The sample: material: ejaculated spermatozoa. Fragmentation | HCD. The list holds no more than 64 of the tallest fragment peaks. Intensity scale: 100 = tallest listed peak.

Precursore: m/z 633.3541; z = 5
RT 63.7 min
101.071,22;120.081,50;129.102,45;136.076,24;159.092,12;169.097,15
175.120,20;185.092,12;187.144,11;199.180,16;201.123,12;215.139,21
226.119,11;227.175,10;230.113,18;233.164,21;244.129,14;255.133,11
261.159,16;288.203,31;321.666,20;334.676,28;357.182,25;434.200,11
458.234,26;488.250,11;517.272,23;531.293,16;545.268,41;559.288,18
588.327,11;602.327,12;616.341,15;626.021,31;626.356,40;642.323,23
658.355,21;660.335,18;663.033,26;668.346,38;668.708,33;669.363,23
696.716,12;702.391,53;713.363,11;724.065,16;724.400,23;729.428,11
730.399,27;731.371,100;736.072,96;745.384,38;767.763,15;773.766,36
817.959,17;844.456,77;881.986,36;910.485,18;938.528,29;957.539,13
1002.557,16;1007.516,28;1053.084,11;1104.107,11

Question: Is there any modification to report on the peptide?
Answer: Nope.

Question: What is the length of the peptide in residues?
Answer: Length: 27 residues.

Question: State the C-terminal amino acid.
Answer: It is arginine (R).

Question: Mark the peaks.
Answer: 175.120 (y1) | 288.203 (y2) | 531.293 (y4) | 668.346 (y5) | 334.676 (y5²⁺) | 910.485 (y7) | 817.959 (y13²⁺) | 881.986 (y14²⁺) | 588.327 (y14³⁺) | 938.528 (y15²⁺) | 626.021 (y15³⁺) | 1002.557 (y16²⁺) | 668.708 (y16³⁺) | 1053.084 (y17²⁺) | 702.391 (y17³⁺) | 736.072 (y18³⁺) | 773.766 (y19³⁺) | 244.129 (b2) | 559.288 (b5) | 660.335 (b6) | 731.371 (b7) | 844.456 (b8) | 957.539 (b9) | 226.119 (b2-H2O) | 642.323 (b6-H2O) | 321.666 (b6-H2O²⁺) | 713.363 (b7-H2O) | 357.182 (b7-H2O²⁺) | 169.097 (int(PA)) | 187.144 (int(LT-CO)) | 199.180 (int(LL-CO)) | 215.139 (int(LT)) | 227.175 (int(LL)) | 230.113 (int(TQ)) | 488.250 (int(PAFTA)) | 101.071 (imm Q) | 120.081 (imm F) | 626.356 (y15³⁺+i)

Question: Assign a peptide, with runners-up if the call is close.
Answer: KDPAFTALLTTQLQVQREIVNKHNELR
Probability: 0.99
Lower-ranked matches: n/a

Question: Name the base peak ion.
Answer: Ion b7 is the peak at m/z 731.371: the first 7 residues (KDPAFTA), charge 1+.